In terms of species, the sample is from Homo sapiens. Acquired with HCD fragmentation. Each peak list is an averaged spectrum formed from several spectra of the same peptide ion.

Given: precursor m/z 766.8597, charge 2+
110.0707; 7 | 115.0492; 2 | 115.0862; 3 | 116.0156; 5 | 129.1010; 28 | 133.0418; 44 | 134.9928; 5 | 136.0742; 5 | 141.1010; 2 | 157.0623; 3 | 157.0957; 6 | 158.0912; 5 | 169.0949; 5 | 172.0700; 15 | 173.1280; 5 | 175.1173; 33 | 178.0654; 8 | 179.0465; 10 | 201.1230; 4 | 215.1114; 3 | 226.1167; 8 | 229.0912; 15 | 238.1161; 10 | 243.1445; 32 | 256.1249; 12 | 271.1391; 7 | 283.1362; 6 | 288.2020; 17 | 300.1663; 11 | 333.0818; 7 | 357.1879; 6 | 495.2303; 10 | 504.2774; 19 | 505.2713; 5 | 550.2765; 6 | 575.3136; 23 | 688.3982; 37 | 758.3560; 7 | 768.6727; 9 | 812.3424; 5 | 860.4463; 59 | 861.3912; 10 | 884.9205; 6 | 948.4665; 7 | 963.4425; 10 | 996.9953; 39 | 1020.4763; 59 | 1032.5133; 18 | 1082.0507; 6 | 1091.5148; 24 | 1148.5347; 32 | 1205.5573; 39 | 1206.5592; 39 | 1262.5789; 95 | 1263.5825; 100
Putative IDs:
- GGGVGGGAC[+57.0215]GDLASEIR - high, 99%
Modifications: carbamidomethylation on C9 | Matched intensity: 74% | Bond coverage: 13 of 16
Fragment annotation: 175.1173 is y1, 288.2020 is y2, 504.2774 is y4, 575.3136 is y5, 688.3982 is y6, 860.4463 is y8, 1020.4763 is y9, 1091.5148 is y10, 1148.5347 is y11, 1205.5573 is y12, 1262.5789 is y13, 115.0492 is b2, 172.0700 is b3, 271.1391 is b4, 158.0912 is y1-NH3, 495.2303 is b8-H2O, 243.1445 is a4, 129.1010 is internal GV-CO, 157.0957 is internal GV, 333.0818 is internal C[+57.0215]GD, 133.0418 is Imm-C(cam), 1206.5592 is y12 13C, 1263.5825 is y13 13C